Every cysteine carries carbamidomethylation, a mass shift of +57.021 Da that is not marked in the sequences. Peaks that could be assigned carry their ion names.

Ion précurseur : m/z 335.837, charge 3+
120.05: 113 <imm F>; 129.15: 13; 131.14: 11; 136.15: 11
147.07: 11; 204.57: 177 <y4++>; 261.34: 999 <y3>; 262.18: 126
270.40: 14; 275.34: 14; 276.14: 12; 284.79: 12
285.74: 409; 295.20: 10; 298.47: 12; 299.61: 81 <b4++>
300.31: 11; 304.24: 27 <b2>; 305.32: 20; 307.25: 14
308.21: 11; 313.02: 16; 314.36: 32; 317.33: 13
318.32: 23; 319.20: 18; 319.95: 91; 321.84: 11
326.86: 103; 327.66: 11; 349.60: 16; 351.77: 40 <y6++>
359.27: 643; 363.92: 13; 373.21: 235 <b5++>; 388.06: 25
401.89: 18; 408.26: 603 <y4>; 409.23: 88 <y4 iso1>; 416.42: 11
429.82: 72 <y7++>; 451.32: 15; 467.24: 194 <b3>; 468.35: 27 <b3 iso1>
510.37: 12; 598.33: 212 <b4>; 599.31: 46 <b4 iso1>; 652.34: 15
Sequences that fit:
* FRYMFGGK [firm]
Modifications: none; Theoretical neutral mass: 1004.4902 Da; Intensity explained: 62%; Backbone bonds with an ion: 5 of 7; Observed mass: 1004.489 Da; Stretches of unproven order: G6-K8

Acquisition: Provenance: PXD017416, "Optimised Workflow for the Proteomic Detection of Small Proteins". Origin (species): Bacillus subtilis subsp. subtilis str. 168. The sample: strain: 168 trp+; material: cells; extract: Lys-C digest; method: LTQ Orbitrap Elite, CID. Fragmented using CID. Fragments were measured at unit resolution, so match them within 0.5 m/z.